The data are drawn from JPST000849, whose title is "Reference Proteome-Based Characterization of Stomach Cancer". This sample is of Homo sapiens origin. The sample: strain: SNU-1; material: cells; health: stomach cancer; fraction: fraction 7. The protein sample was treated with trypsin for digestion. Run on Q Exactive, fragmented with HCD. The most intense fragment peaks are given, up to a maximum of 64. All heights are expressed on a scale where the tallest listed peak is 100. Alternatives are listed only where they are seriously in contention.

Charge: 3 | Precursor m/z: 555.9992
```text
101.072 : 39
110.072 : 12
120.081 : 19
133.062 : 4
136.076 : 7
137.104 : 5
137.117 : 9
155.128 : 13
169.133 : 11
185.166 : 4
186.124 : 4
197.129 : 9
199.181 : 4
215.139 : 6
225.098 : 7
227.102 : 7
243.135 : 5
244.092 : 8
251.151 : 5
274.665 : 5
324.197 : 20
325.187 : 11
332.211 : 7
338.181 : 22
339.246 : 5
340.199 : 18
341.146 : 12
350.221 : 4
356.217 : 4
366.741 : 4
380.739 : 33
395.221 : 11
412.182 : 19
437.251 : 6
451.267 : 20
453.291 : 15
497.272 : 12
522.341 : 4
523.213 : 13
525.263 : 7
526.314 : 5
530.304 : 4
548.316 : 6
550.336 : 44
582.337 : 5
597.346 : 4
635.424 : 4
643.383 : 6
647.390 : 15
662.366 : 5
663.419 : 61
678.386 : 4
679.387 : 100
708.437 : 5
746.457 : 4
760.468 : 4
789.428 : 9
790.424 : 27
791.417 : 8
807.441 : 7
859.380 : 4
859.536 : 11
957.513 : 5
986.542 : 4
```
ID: ISHLVLPVQPENALK(+8.01)
Certainty: 99%
Not ruled out: nothing close
Formula: C70[13C]6H128N18[15N]2O21 | Calculated monoisotopic mass: 1664.9705 Da | Mass error: +3.2 ppm | Intensity explained: 76% | Bonds covered: 11 of 14 | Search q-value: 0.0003 | Protein match: Torsin-1A-interacting protein 1 (TOR1AIP1, Q5JTV8) | Position in protein: 564-578
Annotated peaks:
```text
101.072 : 39 = immonium Q
110.072 : 12 = immonium H
120.081 : 19 = ?
133.062 : 4 = ?
136.076 : 7 = ?
137.104 : 5 = ?
137.117 : 9 = y1-18
155.128 : 13 = y1
169.133 : 11 = PV-28 internal
185.166 : 4 = ?
186.124 : 4 = ?
197.129 : 9 = PV internal
199.181 : 4 = ?
215.139 : 6 = ?
225.098 : 7 = SH internal
227.102 : 7 = PE internal
243.135 : 5 = ?
244.092 : 8 = EN internal
251.151 : 5 = HL internal
274.665 : 5 = ?
324.197 : 20 = ?
325.187 : 11 = PVQ internal
332.211 : 7 = b6^2
338.181 : 22 = b3
339.246 : 5 = y3
340.199 : 18 = y6^2
341.146 : 12 = PEN internal
350.221 : 4 = HLV internal
356.217 : 4 = ?
366.741 : 4 = ?
380.739 : 33 = b7^2
395.221 : 11 = y7-18^2
412.182 : 19 = PENA internal
437.251 : 6 = SHLV internal
451.267 : 20 = b4
453.291 : 15 = y4
497.272 : 12 = ?
522.341 : 4 = a5
523.213 : 13 = ?
525.263 : 7 = PENAL internal
526.314 : 5 = ?
530.304 : 4 = ?
548.316 : 6 = ?
550.336 : 44 = b5
582.337 : 5 = y5
597.346 : 4 = ?
635.424 : 4 = a6
643.383 : 6 = ?
647.390 : 15 = ?
662.366 : 5 = y6-17
663.419 : 61 = b6
678.386 : 4 = ?
679.387 : 100 = y6
708.437 : 5 = ?
746.457 : 4 = ?
760.468 : 4 = b7
789.428 : 9 = y7-18
790.424 : 27 = y7-17
791.417 : 8 = ?
807.441 : 7 = y7
859.380 : 4 = ?
859.536 : 11 = b8
957.513 : 5 = ?
986.542 : 4 = y9-17
```